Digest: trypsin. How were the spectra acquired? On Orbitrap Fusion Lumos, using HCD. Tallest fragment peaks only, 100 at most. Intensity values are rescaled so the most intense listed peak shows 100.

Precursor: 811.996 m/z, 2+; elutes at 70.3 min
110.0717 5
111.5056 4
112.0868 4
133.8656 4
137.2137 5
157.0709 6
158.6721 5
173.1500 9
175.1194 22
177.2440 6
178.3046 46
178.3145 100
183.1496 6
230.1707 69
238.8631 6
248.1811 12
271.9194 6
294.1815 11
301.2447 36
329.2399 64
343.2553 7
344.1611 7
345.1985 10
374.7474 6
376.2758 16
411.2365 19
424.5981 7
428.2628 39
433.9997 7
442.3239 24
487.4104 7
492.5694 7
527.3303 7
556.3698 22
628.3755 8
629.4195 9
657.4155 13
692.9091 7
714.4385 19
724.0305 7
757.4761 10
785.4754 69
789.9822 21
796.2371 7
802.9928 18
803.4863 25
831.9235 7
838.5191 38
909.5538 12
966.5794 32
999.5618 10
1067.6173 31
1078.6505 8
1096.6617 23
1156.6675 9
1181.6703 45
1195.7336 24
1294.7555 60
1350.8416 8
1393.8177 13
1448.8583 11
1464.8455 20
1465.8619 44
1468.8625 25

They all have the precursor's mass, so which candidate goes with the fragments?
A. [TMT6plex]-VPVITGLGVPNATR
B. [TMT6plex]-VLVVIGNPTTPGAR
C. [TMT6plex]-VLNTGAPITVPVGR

Option C, [TMT6plex]-VLNTGAPITVPVGR. b and y ions matched: 4 for A, 6 for B and 19 for C.

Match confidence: secure
Peak labels: 112.0868 (immonium R-NH3) | 175.1194 (y_1) | 230.1707 (tag ion) | 301.2447 (a_1) | 329.2399 (b_1) | 411.2365 (y_4-NH3) | 428.2628 (y_4) | 442.3239 (b_2) | 527.3303 (y_5) | 556.3698 (b_3) | 628.3755 (y_6) | 629.4195 (a_4) | 657.4155 (b_4) | 714.4385 (b_5) | 757.4761 (a_6) | 785.4754 (b_6) | 802.9928 (prec-H2O(2+)) | 803.4863 (prec-NH3(2+)) | 838.5191 (y_8) | 909.5538 (y_9) | 966.5794 (y_10) | 1067.6173 (y_11) | 1078.6505 (b_9-H2O) | 1096.6617 (b_9) | 1181.6703 (y_12) | 1195.7336 (b_10) | 1294.7555 (y_13) | 1448.8583 (b_13)